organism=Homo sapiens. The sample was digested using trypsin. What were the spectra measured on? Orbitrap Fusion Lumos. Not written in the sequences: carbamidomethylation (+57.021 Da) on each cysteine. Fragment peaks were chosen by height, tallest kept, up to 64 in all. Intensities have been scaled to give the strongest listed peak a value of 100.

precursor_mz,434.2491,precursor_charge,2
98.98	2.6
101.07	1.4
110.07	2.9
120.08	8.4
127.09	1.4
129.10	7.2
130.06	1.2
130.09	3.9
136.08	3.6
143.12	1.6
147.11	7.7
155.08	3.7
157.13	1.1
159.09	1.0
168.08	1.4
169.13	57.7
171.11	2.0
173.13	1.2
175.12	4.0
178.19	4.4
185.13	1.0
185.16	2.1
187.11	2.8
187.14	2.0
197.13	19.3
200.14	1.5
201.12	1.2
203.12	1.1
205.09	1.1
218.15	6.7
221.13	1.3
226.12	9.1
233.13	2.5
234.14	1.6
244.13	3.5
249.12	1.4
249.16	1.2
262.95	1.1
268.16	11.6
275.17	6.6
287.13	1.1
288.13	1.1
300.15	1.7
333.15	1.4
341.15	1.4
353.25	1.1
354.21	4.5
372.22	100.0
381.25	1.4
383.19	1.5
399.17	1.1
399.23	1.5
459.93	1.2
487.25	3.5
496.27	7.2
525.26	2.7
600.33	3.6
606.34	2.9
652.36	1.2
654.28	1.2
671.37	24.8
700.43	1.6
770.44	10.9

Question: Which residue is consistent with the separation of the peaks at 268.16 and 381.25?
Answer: That is a gap of 113.09, so it matches leucine or isoleucine (L/I) (residue mass 113.08).

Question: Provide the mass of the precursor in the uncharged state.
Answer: Computed: 866.484 Da. Method: (m/z − 1.00728) × 2.

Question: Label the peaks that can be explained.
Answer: int PG-CO (127.09) | y1-H2O (129.10) | y1-NH3 (130.09) | int VA-CO (143.12) | y1 (147.11) | int PG (155.08) | int AL-CO (157.13) | a2 (169.13) | int VA (171.11) | int AL (185.13) | b2 (197.13) | y2-H2O (200.14) | y2-NH3 (201.12) | y2 (218.15) | int PGA (226.12) | y5++ (244.13) | b3 (268.16) | y3 (275.17) | int ALD (300.15) | int DPGA (341.15) | a4 (353.25) | y4-H2O (354.21) | y4 (372.22) | b4 (381.25) | int LDPG (383.19) | y5 (487.25) | b5 (496.27) | y6 (600.33) | y7 (671.37) | y8 (770.44)

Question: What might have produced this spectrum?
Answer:
1. PVALDPGAK [0.99]

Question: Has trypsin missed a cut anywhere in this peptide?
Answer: No.

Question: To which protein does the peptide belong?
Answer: Dolichyl-diphosphooligosaccharide--protein glycosyltransferase subunit 1 (RPN1, P04843), residues 118 to 126.

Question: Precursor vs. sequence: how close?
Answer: Theoretical m/z = 434.2504, thus error = -2.9 ppm.